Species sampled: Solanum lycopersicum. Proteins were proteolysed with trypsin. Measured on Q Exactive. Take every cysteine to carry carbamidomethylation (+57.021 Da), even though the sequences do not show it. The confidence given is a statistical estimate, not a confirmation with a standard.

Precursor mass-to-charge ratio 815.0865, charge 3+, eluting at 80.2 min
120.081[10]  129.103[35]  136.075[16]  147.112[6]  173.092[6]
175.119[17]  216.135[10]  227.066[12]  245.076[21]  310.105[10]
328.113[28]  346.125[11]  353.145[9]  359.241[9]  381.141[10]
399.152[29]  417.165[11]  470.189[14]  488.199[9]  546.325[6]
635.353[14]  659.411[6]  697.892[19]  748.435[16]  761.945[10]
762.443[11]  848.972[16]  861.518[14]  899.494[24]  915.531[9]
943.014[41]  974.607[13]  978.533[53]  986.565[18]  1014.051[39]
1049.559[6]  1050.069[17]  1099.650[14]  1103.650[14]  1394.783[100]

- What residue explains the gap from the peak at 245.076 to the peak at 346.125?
  Difference 101.049, in line with threonine (T) (residue mass 101.048).

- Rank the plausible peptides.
  EDTAAASTSSKPGHELLLFEALR, confident

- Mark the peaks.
  - 120.081: imm F
- 173.092: TA internal
- 175.119: y1
- 216.135: SK internal
- 227.066: b2-H2O
- 245.076: b2
- 328.113: b3-H2O
- 346.125: b3
- 359.241: y3
- 399.152: b4-H2O
- 417.165: b4
- 470.189: b5-H2O
- 488.199: b5
- 635.353: y5
- 697.892: y12++
- 748.435: y6
- 761.945: y13++
- 762.443: y13++ isotope
- 848.972: y15++
- 861.518: y7
- 899.494: y16++
- 943.014: y17++
- 974.607: y8
- 978.533: y18++
- 1014.051: y19++
- 1049.559: y20++
- 1103.650: y9
- 1394.783: y12

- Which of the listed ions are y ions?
  y1, y3, y5, y6, y7, y8, y9, y12, y13, y15, y16, y17, y18, y19 and y20.

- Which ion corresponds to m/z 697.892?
  The m/z 697.892 peak is y12++, meaning the last 12 residues (PGHELLLFEALR), charge 2+.

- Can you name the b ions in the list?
  b2, b3, b4 and b5.

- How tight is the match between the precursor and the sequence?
  theoretical_mz=815.0870; error=-0.6 ppm.